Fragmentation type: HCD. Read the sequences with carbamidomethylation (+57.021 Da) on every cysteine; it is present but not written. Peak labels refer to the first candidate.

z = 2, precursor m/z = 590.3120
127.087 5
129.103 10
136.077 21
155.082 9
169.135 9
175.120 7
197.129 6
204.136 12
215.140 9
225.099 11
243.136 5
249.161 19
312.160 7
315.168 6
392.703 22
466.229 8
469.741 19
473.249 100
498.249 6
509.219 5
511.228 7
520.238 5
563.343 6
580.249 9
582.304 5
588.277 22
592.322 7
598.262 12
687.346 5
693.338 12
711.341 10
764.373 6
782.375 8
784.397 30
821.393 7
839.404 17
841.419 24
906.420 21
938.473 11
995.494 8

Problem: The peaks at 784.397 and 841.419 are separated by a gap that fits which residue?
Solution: Delta = 57.022; match: glycine (G) (residue mass 57.021).

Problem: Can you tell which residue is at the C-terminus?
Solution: The residue is arginine (R).

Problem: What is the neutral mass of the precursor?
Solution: First m/z − 1.00728, then × 2: 1178.609 Da.

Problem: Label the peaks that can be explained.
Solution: 175.120 -> y1 +R | 473.249 -> y4 +PSN | 588.277 -> y5 +D | 687.346 -> y6 +V | 784.397 -> y7 +P | 392.703 -> y7²⁺ | 841.419 -> y8 +G | 938.473 -> y9 +P | 469.741 -> y9²⁺ | 995.494 -> y10 +G | 498.249 -> y10²⁺ | 127.087 -> int. GP-CO | 155.082 -> int. GP | 169.135 -> int. PV-CO | 197.129 -> int. PV | 466.229 -> int. PGPVD

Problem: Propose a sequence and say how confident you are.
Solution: LAGPGPVDPSNR
Confidence: confident

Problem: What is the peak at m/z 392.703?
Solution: The annotation at m/z 392.703 is y7²⁺, which stands for the last 7 residues (PVDPSNR), charge 2+.

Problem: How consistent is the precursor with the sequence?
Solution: Calc. m/z 590.3095, error +4.3 ppm.

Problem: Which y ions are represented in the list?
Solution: y1, y4, y5, y6, y7, y8, y9 and y10.